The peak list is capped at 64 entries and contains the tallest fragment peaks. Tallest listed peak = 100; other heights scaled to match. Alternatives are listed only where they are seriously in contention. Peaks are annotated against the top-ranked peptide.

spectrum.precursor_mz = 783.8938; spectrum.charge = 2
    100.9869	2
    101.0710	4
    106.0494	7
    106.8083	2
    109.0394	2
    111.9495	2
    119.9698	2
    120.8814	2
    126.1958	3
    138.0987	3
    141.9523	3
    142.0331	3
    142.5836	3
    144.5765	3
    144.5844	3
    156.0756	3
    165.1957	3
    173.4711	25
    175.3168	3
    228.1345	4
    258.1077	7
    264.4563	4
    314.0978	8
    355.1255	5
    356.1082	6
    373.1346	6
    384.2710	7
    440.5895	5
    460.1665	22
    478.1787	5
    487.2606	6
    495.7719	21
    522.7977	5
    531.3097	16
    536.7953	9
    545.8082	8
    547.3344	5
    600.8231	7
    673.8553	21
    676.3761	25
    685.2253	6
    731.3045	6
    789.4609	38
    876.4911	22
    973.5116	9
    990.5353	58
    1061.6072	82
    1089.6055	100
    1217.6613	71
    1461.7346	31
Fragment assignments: [(1089.6055, "b9"), (1061.6072, "a9"), (1217.6613, "b10"), (990.5353, "b8"), (789.4609, "b6"), (1461.7346, "b12"), (676.3761, "b5"), (460.1665, "y4-H2O"), (876.4911, "b7"), (495.7719, "b8^2"), (673.8553, "b11^2"), (973.5116, "b8-NH3"), (536.7953, "b9-NH3^2"), (106.0494, "y1"), (384.2710, "b3"), (258.1077, "QE internal"), (600.8231, "b10-NH3^2"), (487.2606, "b8-NH3^2"), (373.1346, "QED internal"), (547.3344, "b4"), (478.1787, "y4"), (355.1255, "QED-H2O internal"), (101.0710, "immonium Q"), (228.1345, "VQ internal")]
Potential peptides: {"RKVYELSNVQEDS": 0.99}
Calculated monoisotopic mass: 1565.7686 Da
Share of listed intensity explained: 81%
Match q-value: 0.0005
Measured neutral mass: 1565.773 Da
Residues the ladder does not order: R1-V3

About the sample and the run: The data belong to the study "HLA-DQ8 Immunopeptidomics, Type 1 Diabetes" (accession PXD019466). Sample species: Homo sapiens. Recorded for this sample: material: B lymphoblastoid cells (EBV-transformed), HLA-DQ8 immunopurified peptides; extract: anti-HLA-DQ immunoaffinity, acid elution. The peptides went into the measurement without being digested by a protease. Measured on Orbitrap Fusion.